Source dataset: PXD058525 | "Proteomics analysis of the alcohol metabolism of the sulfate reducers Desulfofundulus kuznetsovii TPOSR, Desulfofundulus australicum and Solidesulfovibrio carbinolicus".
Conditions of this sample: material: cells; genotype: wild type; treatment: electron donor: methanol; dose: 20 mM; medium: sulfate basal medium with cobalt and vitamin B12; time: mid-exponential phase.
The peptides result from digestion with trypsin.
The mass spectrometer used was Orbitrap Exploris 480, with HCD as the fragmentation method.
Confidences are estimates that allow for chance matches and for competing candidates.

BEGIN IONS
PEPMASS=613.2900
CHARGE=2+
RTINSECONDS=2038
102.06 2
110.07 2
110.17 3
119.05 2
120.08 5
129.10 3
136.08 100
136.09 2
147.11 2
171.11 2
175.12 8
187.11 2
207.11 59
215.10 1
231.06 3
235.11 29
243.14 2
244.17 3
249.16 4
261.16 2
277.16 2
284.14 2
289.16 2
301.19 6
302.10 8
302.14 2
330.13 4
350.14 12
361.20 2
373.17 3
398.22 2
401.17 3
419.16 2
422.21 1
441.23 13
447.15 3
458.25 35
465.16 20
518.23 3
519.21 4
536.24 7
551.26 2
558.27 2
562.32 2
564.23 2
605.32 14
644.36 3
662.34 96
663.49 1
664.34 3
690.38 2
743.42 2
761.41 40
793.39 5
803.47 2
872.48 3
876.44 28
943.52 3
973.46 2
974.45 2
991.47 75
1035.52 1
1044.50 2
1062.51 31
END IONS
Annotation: 175.12 y1+ +R, 361.20 y2+ +W, 458.25 y3+ +P, 605.32 y4+ +F, 662.34 y5+ +G, 761.41 y6+ +V, 876.44 y7+ +D, 991.47 y8+ +D, 1062.51 y9+ +A, 235.11 b2+ +YA, 350.14 b3+ +D, 465.16 b4+ +D, 564.23 b5+ +V, 441.23 y3-NH3+, 973.46 y8-H2O+, 1044.50 y9-H2O+, 447.15 b4-H2O+, 207.11 a2+, 536.24 a5+, 187.11 int DV-CO, 215.10 int DV, 231.06 int DD, 284.14 int PW, 302.10 int ADD, 330.13 int DDV, 401.17 int ADDV, 120.08 F immonium, 136.08 Y immonium
Candidate: YADDVGFPWR (confident)
Explained intensity: 87% | Cleavages seen: 9 of 9 | Source protein: Uncharacterized protein (C3Y92_04395, A0A4V0YQJ5) | Position in protein: 59-68 | Residues whose order the peaks leave open: none